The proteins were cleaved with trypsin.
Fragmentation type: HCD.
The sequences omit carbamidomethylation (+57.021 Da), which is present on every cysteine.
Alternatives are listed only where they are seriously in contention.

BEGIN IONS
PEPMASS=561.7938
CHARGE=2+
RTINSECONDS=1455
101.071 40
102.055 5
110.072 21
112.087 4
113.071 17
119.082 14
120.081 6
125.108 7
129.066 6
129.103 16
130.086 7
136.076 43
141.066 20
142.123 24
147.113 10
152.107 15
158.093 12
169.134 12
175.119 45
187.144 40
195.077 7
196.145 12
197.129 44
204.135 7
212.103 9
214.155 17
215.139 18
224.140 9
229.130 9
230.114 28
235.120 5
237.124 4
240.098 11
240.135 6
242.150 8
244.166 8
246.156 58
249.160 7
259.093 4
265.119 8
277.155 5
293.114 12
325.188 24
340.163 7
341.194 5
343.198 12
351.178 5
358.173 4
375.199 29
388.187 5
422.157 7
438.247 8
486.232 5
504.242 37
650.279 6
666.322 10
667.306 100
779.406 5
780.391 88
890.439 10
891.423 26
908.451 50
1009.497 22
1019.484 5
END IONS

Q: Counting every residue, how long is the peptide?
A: Residues: 9.

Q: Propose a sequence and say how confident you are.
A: LTQLYEQ[Deamidated]AR
P(correct): 99%

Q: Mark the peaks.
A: 175.119 = y1 +R, 246.156 = y2 +A, 375.199 = y3 +Q[Deamidated], 504.242 = y4 +E, 667.306 = y5 +Y, 780.391 = y6 +L, 908.451 = y7 +Q, 1009.497 = y8 +T, 215.139 = b2 +LT, 343.198 = b3 +Q, 158.093 = y1-NH3, 229.130 = y2-NH3, 358.173 = y3-NH3, 486.232 = y4-H2O, 650.279 = y5-NH3, 890.439 = y7-H2O, 891.423 = y7-NH3, 197.129 = b2-H2O, 325.188 = b3-H2O, 187.144 = a2, 212.103 = int TQ-H2O, 214.155 = int QL-CO, 230.114 = int TQ, 242.150 = int QL, 249.160 = int LY-CO, 259.093 = int EQ[Deamidated], 265.119 = int YE-CO, 277.155 = int LY, 293.114 = int YE, 422.157 = int YEQ[Deamidated], 101.071 = immonium Q, 102.055 = immonium E, 112.087 = immonium R-NH3, 136.076 = immonium Y

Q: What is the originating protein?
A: Fermitin family homolog 3 (FERMT3, Q86UX7), residues 268 to 276.

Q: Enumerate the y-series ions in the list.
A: y1, y2, y3, y4, y5, y6, y7 and y8.

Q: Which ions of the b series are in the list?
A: b2 and b3.